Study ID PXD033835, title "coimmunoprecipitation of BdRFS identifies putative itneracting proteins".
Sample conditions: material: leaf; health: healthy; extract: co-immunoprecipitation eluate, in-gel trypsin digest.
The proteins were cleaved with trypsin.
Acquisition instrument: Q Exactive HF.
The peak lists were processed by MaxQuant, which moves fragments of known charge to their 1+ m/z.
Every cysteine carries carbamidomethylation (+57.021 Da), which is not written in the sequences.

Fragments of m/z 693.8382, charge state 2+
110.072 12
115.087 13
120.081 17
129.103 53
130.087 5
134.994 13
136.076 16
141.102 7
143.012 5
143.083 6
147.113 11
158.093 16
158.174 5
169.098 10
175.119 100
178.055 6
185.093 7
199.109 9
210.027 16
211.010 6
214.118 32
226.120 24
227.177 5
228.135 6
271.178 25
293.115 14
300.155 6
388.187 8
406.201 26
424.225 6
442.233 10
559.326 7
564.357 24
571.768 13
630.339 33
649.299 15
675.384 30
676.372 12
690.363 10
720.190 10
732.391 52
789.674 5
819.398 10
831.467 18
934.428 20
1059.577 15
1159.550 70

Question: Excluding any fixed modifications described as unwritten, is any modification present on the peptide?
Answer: The answer is no.

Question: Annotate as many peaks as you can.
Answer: 175.119 -> y1 +R; 559.326 -> y5; 690.363 -> y6 +M; 819.398 -> y7 +E; 934.428 -> y8 +D; 1159.550 -> y10 +PQ; 228.135 -> b3 +AGV; 158.093 -> y1-NH3; 571.768 -> y10-NH3²⁺

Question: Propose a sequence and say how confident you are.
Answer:
#1 AGVPQDEMAALER (confidence 99%)

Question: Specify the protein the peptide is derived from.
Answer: Pre-mRNA-splicing factor SYF1 (LOC100840289, I1GRS4), residues 816 to 828.

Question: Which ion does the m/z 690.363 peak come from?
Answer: m/z 690.363 = y6; the last 6 residues (MAALER), charge 1+.

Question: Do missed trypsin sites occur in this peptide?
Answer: None.